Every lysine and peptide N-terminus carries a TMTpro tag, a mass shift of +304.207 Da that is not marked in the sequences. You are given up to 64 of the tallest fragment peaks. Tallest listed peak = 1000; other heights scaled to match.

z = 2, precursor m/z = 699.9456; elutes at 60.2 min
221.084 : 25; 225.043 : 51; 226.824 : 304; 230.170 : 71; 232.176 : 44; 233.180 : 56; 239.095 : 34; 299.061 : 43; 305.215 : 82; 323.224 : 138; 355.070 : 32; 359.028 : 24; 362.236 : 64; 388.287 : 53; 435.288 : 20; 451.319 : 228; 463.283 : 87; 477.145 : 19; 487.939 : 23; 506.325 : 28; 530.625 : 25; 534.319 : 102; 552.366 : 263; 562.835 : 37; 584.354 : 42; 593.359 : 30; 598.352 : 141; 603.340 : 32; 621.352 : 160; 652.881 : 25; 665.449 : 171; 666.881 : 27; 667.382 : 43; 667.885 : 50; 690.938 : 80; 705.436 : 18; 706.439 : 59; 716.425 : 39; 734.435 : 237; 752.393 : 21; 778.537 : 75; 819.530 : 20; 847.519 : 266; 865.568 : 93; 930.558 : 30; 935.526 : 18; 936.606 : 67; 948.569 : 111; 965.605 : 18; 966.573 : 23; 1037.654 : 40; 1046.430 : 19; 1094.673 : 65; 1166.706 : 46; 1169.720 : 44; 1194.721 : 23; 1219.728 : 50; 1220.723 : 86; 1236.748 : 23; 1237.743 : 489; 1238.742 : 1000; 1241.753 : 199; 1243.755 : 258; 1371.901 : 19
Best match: GTASLLTK 0.99
Modified residues: only the fixed ones
Calculated monoisotopic mass: 1397.8739 Da
Explained intensity: 39%
Bond coverage: 7 of 7
Protein match: Adenylate cyclase (cyaA, Q6MNW4)
Position in protein: 68-75
Order not shown by the fragments: none
Explained peaks: cleaved tag (305.215); b1 (362.236); a2 (435.288); y1 (451.319); b2 (463.283); a3 (506.325); b3 (534.319); y2 (552.366); a4 (593.359); b4-H2O (603.340); b4 (621.352); y3 (665.449); precursor-H2O++ (690.938); a5 (706.439); b5-H2O (716.425); b5 (734.435); y4 (778.537); a6 (819.530); b6 (847.519); y5 (865.568); b7-H2O (930.558); y6 (936.606); b7 (948.569); y7 (1037.654)

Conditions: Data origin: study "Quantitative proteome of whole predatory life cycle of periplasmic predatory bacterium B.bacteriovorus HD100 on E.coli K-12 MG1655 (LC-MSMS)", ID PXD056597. Sample from Bdellovibrio bacteriovorus HD100. Sample details: strain: HD100 and K-12 MG1655; material: cell pellet; genotype: wild type; medium: Ca/HEPES buffer. The peptides result from digestion with trypsin. Run on Orbitrap Fusion Lumos.